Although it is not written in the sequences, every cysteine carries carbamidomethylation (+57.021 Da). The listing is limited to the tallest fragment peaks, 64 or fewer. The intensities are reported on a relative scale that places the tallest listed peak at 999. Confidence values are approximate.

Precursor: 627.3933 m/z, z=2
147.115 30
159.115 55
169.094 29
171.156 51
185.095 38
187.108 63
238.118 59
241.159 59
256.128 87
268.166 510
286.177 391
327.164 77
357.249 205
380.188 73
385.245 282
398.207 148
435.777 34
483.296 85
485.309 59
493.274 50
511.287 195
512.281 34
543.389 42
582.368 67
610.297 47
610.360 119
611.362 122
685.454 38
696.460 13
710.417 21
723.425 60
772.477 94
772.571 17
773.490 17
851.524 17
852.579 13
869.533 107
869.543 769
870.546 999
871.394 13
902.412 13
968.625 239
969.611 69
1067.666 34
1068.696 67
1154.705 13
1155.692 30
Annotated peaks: 147.12 is y1+ | 159.12 is a2+ | 187.11 is b2+ | 238.12 is int PSA-H2O | 256.13 is int PSA | 268.17 is b3-H2O+ | 286.18 is b3+ | 327.16 is int PSAA | 357.25 is a4+ | 385.25 is b4+ | 398.21 is int PSAAA | 511.29 is int PSAAAL | 543.39 is y5+ | 685.45 is y7+ | 851.52 is y9-H2O+ | 869.54 is y9+ | 968.63 is y10+ | 1067.67 is y11+ | 1154.71 is y12+
First choice: VSVVPSAAALVIK
Confidence: 99%
Modified residues: none
Monoisotopic mass: 1252.7755 Da
Bonds covered: 7 of 12

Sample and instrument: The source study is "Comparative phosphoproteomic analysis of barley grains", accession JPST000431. The study asks how abscisic acid signalling through protein phosphorylation changes during after-ripening, when barley seed dormancy is lost. Phosphoproteomes of embryos from barley grains were compared. The sample: organism: Hordeum vulgare; material: seed embryo; extract: phosphopeptide enrichment (HAMMOC). The protease here was trypsin. The mass spectrometer was TripleTOF 5600.